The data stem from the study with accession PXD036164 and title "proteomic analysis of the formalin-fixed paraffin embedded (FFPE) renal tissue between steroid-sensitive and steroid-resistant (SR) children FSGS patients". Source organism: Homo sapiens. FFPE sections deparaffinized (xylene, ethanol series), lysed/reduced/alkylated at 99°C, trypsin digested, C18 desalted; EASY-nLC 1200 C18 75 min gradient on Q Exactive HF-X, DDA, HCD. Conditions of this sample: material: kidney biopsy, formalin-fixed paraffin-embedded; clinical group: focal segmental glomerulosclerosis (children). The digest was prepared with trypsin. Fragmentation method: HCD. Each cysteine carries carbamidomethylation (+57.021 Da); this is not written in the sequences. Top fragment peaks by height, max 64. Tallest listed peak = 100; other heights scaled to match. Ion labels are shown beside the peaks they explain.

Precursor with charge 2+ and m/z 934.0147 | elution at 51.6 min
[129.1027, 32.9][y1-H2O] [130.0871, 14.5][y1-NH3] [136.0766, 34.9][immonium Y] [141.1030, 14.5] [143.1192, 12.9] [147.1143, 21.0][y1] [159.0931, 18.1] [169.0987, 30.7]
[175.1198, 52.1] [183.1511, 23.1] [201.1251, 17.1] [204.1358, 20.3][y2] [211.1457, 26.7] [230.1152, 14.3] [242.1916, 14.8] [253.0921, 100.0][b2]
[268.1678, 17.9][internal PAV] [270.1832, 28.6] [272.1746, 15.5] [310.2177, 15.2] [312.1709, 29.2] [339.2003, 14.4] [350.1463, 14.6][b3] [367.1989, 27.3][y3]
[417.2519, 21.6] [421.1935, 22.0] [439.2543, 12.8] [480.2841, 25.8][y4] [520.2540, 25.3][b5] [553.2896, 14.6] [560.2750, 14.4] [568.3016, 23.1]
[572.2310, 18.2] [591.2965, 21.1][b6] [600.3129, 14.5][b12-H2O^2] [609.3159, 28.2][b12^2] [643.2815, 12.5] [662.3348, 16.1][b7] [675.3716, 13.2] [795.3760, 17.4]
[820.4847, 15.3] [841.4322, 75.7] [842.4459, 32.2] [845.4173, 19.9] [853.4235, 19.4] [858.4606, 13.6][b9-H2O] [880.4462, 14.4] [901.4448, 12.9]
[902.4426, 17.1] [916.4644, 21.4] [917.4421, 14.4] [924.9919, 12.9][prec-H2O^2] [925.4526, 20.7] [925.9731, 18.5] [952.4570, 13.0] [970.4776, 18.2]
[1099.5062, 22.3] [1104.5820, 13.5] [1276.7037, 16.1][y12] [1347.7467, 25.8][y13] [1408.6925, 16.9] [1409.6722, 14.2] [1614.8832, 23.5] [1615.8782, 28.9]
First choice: DHPAVAATLNNLAVLYGK, 99%
Elemental formula: C84H135N23O25
Theoretical neutral mass: 1865.9999 Da
Precursor mass error: +8.0 ppm
Cleavages seen: 10 of 17
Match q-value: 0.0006
Observed mass: 1866.015 Da
Order not shown by the fragments: D1-H2, A4-V5, T8-L12, A13-V14